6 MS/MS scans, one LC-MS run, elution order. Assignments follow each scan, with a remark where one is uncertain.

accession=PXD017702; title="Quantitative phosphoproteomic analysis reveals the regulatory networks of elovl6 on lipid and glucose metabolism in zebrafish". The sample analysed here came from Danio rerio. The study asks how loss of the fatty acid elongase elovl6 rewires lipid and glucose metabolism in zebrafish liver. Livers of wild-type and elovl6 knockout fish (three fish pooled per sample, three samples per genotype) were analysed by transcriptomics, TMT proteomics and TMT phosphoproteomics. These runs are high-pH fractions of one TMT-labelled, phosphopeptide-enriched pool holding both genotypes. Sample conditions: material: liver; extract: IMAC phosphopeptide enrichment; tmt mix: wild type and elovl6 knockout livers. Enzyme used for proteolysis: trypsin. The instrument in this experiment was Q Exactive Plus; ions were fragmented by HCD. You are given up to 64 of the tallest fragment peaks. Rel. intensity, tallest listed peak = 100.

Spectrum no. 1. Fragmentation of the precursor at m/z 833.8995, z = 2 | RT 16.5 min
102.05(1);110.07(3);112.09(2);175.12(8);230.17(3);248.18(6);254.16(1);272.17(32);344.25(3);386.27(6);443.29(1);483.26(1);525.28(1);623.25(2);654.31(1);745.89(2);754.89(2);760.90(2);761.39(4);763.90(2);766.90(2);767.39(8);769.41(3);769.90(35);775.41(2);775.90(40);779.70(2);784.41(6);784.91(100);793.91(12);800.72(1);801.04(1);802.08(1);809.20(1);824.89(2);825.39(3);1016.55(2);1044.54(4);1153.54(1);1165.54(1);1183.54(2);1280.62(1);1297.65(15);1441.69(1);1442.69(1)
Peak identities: 112.09 imm(R-NH3); 175.12 y1+; 230.17 whole tag; 254.16 y2-H2O+; 272.17 y2+; 386.27 b1+; 443.29 b2+; 525.28 y5-H3PO4+; 623.25 y5+; 784.91 precursor-H3PO4++; 824.89 precursor-H2O++; 825.39 precursor-NH3++; 1016.55 a9+; 1044.54 b9+; 1183.54 y13-H3PO4+; 1297.65 b12-H3PO4+
Call: (tmt)-RGPSGAASMPSS(ph)PR
Estimated confidence: fairly confident, 85%
Alternatives: nothing close
Calculated monoisotopic mass: 1665.7861 Da | Protein match: Pleckstrin homology-like domain family B member 2 isoform X1 (phldb2a, A0AC58GN56)

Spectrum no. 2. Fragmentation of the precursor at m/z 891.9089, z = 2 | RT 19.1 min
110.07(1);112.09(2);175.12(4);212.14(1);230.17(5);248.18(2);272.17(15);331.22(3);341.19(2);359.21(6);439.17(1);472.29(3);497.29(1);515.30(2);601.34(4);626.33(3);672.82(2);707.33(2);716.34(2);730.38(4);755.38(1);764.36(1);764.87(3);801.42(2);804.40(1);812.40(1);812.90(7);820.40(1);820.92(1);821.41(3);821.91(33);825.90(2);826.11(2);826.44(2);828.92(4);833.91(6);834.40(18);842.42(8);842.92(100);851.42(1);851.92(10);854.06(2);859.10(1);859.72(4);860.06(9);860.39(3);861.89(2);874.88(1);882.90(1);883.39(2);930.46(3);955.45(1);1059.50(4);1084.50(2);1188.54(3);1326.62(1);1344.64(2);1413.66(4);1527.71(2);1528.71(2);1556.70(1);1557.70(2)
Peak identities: 112.09 imm(R-NH3); 175.12 y1+; 230.17 whole tag; 272.17 y2+; 331.22 a1+; 341.19 y3-H3PO4+; 359.21 b1+; 439.17 y3+; 472.29 b2+; 497.29 y4-H3PO4+; 601.34 b3+; 626.33 y5-H3PO4+; 672.82 b9++; 707.33 b10-H3PO4++; 730.38 b4+; 755.38 y6-H3PO4+; 801.42 b5+; 842.92 precursor-H3PO4++; 882.90 precursor-H2O++; 883.39 precursor-NH3++; 930.46 b6+; 955.45 y8-H3PO4+; 1059.50 b7+; 1084.50 y9-H3PO4+; 1188.54 b8+; 1326.62 b9-H2O+; 1344.64 b9+; 1413.66 b10-H3PO4+
Call: (tmt)-ELEEAEEERS(ph)PR
Estimated confidence: confident, 99%
Alternatives: nothing close
Calculated monoisotopic mass: 1781.8036 Da | Protein match: DNA repair protein XRCC4 (xrcc4, A0A2R8RHK7)

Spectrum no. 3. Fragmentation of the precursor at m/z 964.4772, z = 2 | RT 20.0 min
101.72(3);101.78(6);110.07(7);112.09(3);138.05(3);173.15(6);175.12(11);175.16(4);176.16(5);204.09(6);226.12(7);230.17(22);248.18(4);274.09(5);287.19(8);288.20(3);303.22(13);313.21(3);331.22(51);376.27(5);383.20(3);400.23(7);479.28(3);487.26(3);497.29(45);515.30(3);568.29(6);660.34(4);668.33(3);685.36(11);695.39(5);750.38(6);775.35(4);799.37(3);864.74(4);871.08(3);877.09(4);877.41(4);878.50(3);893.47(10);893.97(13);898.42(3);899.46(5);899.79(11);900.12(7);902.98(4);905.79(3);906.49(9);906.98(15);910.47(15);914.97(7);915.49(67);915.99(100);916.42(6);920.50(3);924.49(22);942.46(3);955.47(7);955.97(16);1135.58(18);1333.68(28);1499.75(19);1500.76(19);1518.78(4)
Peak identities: 112.09 imm(R-NH3); 175.12 y1+; 226.12 int(PQ); 230.17 whole tag; 303.22 a1+; 331.22 b1+; 383.20 y3-NH3+; 400.23 y3+; 487.26 y4+; 497.29 b3-H3PO4+; 568.29 y10++; 668.33 y6-NH3+; 685.36 y6+; 695.39 b5-H3PO4+; 750.38 y14-H3PO4++; 775.35 b5-H2O+; 799.37 y14++; 910.47 y8+; 915.49 precursor-H3PO4++; 915.99 precursor-H3PO4++ iso1; 920.50 b7-H3PO4+; 955.47 precursor-H2O++; 955.97 precursor-NH3++; 1135.58 y10+; 1333.68 y12+; 1499.75 y14-H3PO4+; 1500.76 y14-H3PO4+ iso1
Call: (tmt)-TPS(ph)PTPQPQPTSPQR
Estimated confidence: confident, 98%
Alternatives: nothing close
Calculated monoisotopic mass: 1926.9403 Da | Protein match: Microtubule-associated serine/threonine-protein kinase 4 isoform X1 (mast4, A0AC58JM51)

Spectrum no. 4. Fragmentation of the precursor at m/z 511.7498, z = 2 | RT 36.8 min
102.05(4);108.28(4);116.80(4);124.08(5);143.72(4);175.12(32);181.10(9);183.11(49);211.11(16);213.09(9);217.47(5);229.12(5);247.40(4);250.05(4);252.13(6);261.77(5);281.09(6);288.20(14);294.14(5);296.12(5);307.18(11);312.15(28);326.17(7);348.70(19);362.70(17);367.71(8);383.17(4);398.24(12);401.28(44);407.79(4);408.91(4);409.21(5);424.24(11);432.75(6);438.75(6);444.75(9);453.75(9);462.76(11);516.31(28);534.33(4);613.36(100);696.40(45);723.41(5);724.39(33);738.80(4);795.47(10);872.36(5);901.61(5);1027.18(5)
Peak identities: 102.05 a1+; 175.12 y1+; 211.11 b2-H2O+; 213.09 int(PD); 229.12 b2+; 281.09 int(VT(ph)); 288.20 y2+; 307.18 y5++; 312.15 b3-H3PO4+; 326.17 int(PDL); 348.70 y6-H3PO4++; 398.24 y7-H3PO4++; 401.28 y3+; 409.21 b4-H3PO4+; 462.76 precursor-H3PO4++; 516.31 y4+; 613.36 y5+; 696.40 y6-H3PO4+; 795.47 y7-H3PO4+
Call: (ac)-SVT(ph)PDLIR
Estimated confidence: confident, 99%
Alternatives: nothing close
Calculated monoisotopic mass: 1021.4845 Da | Protein match: Uncharacterized protein LOC553698 (zgc:112271, Q502F6)

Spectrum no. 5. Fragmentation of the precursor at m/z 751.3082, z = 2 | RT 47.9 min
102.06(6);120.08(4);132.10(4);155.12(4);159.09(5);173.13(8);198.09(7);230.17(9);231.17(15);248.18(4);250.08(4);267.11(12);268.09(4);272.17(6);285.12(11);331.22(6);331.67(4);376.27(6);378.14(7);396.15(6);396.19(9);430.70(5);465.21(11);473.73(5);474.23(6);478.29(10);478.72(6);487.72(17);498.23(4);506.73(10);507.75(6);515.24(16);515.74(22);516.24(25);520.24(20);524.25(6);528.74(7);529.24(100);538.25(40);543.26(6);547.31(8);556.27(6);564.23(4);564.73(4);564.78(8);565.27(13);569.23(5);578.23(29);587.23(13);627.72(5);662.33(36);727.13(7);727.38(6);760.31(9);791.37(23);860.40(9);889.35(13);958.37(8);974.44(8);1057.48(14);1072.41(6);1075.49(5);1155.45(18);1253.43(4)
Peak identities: 102.06 imm(E); 120.08 imm(F); 132.10 y1+; 230.17 whole tag; 231.17 y2+; 331.22 b1+; 478.29 b2+; 547.31 b3-H3PO4+; 662.33 b4-H3PO4+; 760.31 b4+; 791.37 b5-H3PO4+; 889.35 b5+; 958.37 b6-H3PO4+; 1072.41 b7-H3PO4+; 1253.43 b8-H2O+
Call: (tmt)-TFS(ph)DES(ph)NTVI
Estimated confidence: confident, 98%
Alternatives: nothing close
Calculated monoisotopic mass: 1500.5989 Da | Protein match: Phospholipid-transporting ATPase (atp11c, A0A8M9PUH0)

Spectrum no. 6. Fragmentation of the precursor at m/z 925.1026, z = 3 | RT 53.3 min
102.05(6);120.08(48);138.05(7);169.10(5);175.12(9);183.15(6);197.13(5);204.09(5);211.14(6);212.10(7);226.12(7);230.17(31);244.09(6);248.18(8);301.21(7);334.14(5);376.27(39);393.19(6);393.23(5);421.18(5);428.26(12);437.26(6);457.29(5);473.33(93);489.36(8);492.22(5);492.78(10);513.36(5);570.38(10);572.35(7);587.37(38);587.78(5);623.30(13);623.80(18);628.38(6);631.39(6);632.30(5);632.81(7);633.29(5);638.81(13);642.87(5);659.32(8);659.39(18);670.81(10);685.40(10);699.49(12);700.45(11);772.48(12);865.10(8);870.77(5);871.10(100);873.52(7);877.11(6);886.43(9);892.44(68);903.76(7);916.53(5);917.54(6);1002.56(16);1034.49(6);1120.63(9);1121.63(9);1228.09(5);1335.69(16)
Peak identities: 102.05 imm(E); 120.08 imm(F); 175.12 y1+; 230.17 whole tag; 301.21 b1+; 334.14 int(FAD); 572.35 b4+; 631.39 a5+; 659.39 b5+; 670.81 y12-H3PO4++; 873.52 b7+; 892.44 precursor-H3PO4+++; 903.76 precursor-CH4SO+++; 1002.56 b8+; 1335.69 b11+
Call: (tmt)-AGTLSITEFADMLSGNM(ox)SGFRS(ph)R
Estimated confidence: doubtful, 25%
Alternatives: (tmt)-AGTLSITEFADMLSGNM(ox)S(ph)GFRSR [doubtful, 25%]; (tmt)-AGTLSITEFADM(ox)LSGNMS(ph)GFRSR [doubtful, 20%]; (tmt)-AGTLSITEFADMLS(ph)GNM(ox)SGFRSR [doubtful, 20%]
Positional isomers that this scan does not fully resolve.
Protein match: Plectin (pleca, A0A8M9P1W1)